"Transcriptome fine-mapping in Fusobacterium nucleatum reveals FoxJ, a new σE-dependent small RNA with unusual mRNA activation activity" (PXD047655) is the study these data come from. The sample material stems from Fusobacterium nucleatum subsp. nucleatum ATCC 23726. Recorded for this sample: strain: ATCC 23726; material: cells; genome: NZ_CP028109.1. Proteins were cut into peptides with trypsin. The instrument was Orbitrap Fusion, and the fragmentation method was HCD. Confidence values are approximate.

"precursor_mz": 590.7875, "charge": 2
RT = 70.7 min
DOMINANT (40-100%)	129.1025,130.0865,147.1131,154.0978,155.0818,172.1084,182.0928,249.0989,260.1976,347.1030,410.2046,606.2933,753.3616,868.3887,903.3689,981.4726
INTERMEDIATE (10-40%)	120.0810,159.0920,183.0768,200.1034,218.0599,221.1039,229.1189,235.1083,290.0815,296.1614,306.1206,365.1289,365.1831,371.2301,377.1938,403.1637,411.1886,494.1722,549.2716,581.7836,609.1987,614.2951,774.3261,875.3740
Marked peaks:
120.0810	imm F
129.1025	y1-H2O
130.0865	y1-NH3
147.1131	y1
172.1084	a2
182.0928	b2-H2O
183.0768	b2-NH3
200.1034	b2
218.0599	int GC[Carbamidomethyl]
229.1189	int LD
260.1976	y2
290.0815	int C[Carbamidomethyl]E
296.1614	b3-NH3
347.1030	int GC[Carbamidomethyl]E
365.1289	int FGC[Carbamidomethyl]
371.2301	y3-H2O
403.1637	int C[Carbamidomethyl]EI
410.2046	b4-H2O
411.1886	b4-NH3
494.1722	int FGC[Carbamidomethyl]E
549.2716	y4
581.7836	p-H2O^2
606.2933	y5
614.2951	b6-H2O
753.3616	y6
774.3261	b7-H2O
868.3887	y7
903.3689	b8-H2O
981.4726	y8
ID: QALDFGC[Carbamidomethyl]EIK
Match confidence: 0.99
Other candidates: none found
Modifications: carbamidomethylation on C7
Molecular formula: C51H81N13O17S
Source protein: Pyridine nucleotide-disulfide oxidoreductase (trxB2, D5RD10)
Position in protein: 69-78
Taxon: Fusobacterium nucleatum
Neutral mass: 1179.560 Da